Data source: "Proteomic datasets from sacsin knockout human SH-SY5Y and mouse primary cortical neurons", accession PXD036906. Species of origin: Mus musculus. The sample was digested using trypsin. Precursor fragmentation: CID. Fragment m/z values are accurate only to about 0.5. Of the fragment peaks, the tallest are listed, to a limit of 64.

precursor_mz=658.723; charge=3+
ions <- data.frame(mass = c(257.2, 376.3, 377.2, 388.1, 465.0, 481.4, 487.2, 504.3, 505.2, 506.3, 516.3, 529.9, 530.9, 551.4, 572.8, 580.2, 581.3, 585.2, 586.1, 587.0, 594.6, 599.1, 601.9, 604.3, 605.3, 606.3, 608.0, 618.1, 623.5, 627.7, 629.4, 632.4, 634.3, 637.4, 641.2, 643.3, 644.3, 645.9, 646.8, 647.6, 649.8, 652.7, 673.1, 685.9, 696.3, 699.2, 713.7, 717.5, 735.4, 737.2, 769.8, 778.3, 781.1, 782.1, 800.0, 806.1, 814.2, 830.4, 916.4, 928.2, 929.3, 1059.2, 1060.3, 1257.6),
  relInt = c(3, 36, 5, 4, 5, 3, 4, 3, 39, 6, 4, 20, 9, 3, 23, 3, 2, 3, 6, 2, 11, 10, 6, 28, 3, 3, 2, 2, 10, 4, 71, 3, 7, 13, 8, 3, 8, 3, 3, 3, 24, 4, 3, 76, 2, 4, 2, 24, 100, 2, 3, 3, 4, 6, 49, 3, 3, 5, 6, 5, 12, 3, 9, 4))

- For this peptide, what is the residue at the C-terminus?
  Lysine, K.

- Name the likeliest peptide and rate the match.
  {"(+229.16)-SSDIQVGDLIIVEK(+229.16)": "almost certain"}

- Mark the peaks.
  [(376.3, "y1"), (377.2, "y1 isotope"), (487.2, "y2-H2O"), (505.2, "y2"), (506.3, "y2 isotope"), (516.3, "b8++"), (529.9, "y7++"), (572.8, "b9++"), (599.1, "y9-H2O++"), (604.3, "y3"), (605.3, "y3 isotope"), (608.0, "y9++"), (629.4, "b10++"), (632.4, "b4"), (685.9, "b11++"), (717.5, "y4"), (735.4, "b12++"), (800.0, "b13++"), (830.4, "y5"), (916.4, "b7"), (1257.6, "b10")]

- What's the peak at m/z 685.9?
  The signal at m/z 685.9 is annotated b11++: the first 11 residues (SSDIQVGDLII), charge 2+.

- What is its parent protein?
  Probable phospholipid-transporting ATPase IIB (Atp9b, P98195), residues 228 to 241.

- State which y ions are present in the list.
  y1, y2, y3, y4, y5, y7 and y9.